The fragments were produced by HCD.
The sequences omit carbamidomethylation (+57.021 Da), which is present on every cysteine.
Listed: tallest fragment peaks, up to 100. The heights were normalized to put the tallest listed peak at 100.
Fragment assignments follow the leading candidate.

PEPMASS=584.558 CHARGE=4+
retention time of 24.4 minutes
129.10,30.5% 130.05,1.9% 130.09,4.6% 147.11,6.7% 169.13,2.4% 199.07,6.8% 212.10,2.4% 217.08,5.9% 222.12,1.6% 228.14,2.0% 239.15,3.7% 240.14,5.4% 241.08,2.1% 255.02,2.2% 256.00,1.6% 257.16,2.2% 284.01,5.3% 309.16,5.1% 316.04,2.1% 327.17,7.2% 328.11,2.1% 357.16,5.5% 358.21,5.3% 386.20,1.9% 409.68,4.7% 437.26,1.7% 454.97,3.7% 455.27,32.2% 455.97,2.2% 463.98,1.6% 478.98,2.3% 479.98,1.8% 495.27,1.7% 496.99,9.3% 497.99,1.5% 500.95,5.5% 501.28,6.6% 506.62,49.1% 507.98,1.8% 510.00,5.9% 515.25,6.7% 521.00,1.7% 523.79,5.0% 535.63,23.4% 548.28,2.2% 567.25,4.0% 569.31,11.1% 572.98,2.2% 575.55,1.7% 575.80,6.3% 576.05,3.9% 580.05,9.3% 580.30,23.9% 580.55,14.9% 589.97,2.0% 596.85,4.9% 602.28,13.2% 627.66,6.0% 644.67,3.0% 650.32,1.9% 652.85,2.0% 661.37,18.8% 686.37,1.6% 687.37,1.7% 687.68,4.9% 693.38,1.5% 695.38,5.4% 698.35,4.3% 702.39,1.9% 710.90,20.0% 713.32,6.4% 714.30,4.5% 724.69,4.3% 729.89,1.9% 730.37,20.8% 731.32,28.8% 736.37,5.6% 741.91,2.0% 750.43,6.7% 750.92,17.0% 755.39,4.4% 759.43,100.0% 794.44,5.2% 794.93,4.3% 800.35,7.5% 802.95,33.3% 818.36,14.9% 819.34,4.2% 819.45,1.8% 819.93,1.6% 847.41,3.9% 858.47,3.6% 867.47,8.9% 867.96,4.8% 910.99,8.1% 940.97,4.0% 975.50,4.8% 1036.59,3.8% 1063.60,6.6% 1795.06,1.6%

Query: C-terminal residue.
Lysine (K)

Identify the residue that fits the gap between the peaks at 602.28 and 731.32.
The match is glutamate (E): gap 129.04, residue mass 129.04.

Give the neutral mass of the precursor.
2334.203 Da, calculated as (m/z − 1.00728) × 4.

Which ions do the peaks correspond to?
y1+ +K	147.11
y3+ +PN	358.21
y4+ +P	455.27
y4++	228.14
y5+ +N	569.31
y6+ +E	698.35
y9+ +PLK	1036.59
y10++ +R	596.85
y11++ +E	661.37
y12++ +V	710.90
y13++ +P	759.43
y13+++	506.62
y14++ +S	802.95
y14+++	535.63
y15++ +E	867.47
y16++ +S	910.99
y17++ +E	975.50
y19+++ +QE	736.37
b2+ +KQ	257.16
b3+ +E	386.20
b4+ +E	515.25
b5+ +S	602.28
b6+ +E	731.32
b7+ +S	818.36
b7++	409.68
b11++	650.32
b13++ +PL	755.39
b16++ +KEN	940.97
b16+++	627.66
b19+++ +PPN	730.37
y1-H2O+	129.10
y1-NH3+	130.09
y4-H2O+	437.26
y11-NH3++	652.85
y12-NH3++	702.39
y13-H2O++	750.43
y13-NH3++	750.92
y14-NH3++	794.44
y15-H2O++	858.47
b2-H2O+	239.15
b2-NH3+	240.14
b6-H2O+	713.32
b6-NH3+	714.30
b6-H2O++	357.16
b7-H2O+	800.35
prec-H2O++++	580.05
prec-NH3++++	580.30
ES-H2O internal	199.07
NP internal	212.10
ES internal	217.08
NPP internal	309.16
prec-NH3++++ 13C	580.55

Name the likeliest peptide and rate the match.
KQEESESPVERPLKENPPNK
How sure: 0.99